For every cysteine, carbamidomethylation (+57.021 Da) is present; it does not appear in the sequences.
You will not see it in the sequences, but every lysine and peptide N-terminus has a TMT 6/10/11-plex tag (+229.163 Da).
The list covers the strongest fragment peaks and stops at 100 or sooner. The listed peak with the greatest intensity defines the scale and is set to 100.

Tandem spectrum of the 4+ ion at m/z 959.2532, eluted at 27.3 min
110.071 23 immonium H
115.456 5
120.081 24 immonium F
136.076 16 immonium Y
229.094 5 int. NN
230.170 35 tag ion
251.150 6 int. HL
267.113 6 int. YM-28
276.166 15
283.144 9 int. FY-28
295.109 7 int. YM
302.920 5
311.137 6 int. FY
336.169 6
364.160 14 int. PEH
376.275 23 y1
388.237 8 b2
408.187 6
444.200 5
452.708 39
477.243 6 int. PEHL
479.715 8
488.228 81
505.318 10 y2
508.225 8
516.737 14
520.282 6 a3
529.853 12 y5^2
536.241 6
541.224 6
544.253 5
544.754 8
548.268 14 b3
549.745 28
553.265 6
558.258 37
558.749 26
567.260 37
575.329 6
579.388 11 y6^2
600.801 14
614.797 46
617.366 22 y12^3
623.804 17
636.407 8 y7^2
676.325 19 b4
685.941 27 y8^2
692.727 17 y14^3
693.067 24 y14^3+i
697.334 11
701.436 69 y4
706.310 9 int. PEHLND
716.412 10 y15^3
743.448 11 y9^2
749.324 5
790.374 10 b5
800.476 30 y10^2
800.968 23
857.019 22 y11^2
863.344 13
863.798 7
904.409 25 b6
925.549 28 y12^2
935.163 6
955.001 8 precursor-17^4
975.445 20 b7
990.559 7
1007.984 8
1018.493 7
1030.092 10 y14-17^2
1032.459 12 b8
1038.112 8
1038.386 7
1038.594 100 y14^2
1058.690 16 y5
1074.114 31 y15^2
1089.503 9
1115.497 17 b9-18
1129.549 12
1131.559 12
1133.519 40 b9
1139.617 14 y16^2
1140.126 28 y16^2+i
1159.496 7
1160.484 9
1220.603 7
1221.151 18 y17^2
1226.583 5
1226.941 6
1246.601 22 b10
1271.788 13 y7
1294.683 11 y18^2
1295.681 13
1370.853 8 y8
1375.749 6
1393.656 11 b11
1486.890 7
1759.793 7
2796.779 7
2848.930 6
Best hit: SACQNNAGTLFYMAPEHLNDVNVKPVEK (prob. 0.99)
Mods: only the fixed ones
Precursor error: -0.3 ppm
Bond coverage: 24 of 27
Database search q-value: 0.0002

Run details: The material is from Gallus gallus. Bursa ground in liquid nitrogen, TCA/acetone precipitation, SDS lysis, trypsin digestion, TMT labelling and pooling, high-pH reversed-phase fractionation into 6 fractions; nanoLC (EASY-nLC 1000) Q Exactive Plus DDA. Sample details: strain: specific-pathogen-free chicken; material: bursa of Fabricius; fraction: 5. The protease used was trypsin. Which instrument and fragmentation? Q Exactive Plus and HCD.